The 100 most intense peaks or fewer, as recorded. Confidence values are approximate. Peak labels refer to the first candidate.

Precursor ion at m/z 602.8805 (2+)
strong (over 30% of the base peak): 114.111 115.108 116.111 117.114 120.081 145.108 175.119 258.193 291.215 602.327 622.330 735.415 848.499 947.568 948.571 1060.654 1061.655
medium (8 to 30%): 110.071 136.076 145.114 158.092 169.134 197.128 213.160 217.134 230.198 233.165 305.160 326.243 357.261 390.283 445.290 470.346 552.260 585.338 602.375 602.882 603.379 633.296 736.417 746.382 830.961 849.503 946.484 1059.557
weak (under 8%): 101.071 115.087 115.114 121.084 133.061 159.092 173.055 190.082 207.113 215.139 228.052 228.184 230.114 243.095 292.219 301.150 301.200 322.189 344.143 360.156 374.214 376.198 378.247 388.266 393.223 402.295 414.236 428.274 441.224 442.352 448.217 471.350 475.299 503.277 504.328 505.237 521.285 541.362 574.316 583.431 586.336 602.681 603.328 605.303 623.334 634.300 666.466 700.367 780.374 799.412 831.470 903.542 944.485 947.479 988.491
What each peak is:
175.119,y1
322.189,y2
393.223,y3
521.285,y4
622.330,y5
735.415,y6
848.499,y7
947.568,y8
258.193,b1
357.261,b2
470.346,b3
583.431,b4
158.092,y1-NH3
305.160,y2-NH3
376.198,y3-NH3
605.303,y5-NH3
666.466,b5-H2O
230.198,a1
442.352,a3
602.882,p^2+
197.128,int. LT-H2O
213.160,int. VL
215.139,int. LT
230.114,int. TQ
301.150,int. TQA
326.243,int. VLL
414.236,int. LTQA
448.217,int. TQAF
101.071,immonium Q
120.081,immonium F
145.108,cleaved tag
114.111,reporter
115.108,reporter
115.114,reporter
116.111,reporter
117.114,reporter
121.084,immonium F isotope
471.350,b3 isotope
603.379,p^2+ isotope
623.334,y5 isotope
736.417,y6 isotope
849.503,y7 isotope
948.571,y8 isotope
First choice: [iTRAQ4plex]-IVLLTQAFR (confidence 0.99)
Mods: an iTRAQ 4-plex tag on the N-terminus
Chemical formula: C54[13C]3H97N14[15N]O13
Mass error: +0.3 ppm
Share of listed intensity explained: 65%
Bonds covered: 8 of 8
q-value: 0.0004
Measured neutral mass: 1203.746 Da
Cleavage: one end was not made by the enzyme

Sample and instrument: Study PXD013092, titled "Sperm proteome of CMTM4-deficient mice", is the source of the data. The sample comes from Mus musculus. Digestion: trypsin. These spectra were measured on Q Exactive.